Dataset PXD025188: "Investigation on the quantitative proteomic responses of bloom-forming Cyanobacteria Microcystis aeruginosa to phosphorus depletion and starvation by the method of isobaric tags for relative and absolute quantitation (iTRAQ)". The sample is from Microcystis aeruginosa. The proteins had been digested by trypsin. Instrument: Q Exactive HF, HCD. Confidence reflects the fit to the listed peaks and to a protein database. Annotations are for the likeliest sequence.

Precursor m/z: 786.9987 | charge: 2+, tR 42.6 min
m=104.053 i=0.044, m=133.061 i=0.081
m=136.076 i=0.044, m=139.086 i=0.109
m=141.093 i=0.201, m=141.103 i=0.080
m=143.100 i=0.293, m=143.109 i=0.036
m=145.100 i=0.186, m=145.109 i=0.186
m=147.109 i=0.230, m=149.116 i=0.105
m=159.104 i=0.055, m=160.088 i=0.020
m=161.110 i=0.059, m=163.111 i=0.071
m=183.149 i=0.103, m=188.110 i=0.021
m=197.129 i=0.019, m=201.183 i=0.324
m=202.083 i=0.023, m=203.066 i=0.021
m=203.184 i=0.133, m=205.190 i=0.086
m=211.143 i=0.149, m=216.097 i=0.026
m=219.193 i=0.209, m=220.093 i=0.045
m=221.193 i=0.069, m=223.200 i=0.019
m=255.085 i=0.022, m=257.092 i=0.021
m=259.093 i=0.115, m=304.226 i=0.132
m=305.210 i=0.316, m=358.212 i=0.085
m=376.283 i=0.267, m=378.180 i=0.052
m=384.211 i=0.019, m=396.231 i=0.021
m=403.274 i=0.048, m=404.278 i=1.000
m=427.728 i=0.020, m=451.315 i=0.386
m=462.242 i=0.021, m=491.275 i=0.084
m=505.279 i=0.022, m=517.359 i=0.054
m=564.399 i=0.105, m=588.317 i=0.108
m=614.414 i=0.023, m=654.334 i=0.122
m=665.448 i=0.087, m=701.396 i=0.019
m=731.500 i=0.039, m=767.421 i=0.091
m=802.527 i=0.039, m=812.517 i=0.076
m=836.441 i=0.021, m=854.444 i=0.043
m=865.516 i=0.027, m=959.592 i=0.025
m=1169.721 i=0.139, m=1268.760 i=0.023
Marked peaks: b1 404.278; y1 451.315; intact tag 305.210; a1 376.283; y7 1169.721; y2 564.399; y3 665.448; int. PLF 358.212; y4 812.517; y5 959.592; b3 614.414; int. PLFF 505.279
Candidate: (+304.21)-VPLFFTIK(+304.21) (99%)
Modified residues: an iTRAQ 8-plex tag on the N-terminus and an iTRAQ 8-plex tag on K8 | Elemental formula: C64[13C]14H125N15[15N]2O16 | Error: -4.6 ppm | Source protein: Photosystem II extrinsic protein O (psbO, B0JTE4) | Protein positions: 145-152 | Protein's organism: Microcystis aeruginosa | Residues the ladder does not order: P2-L3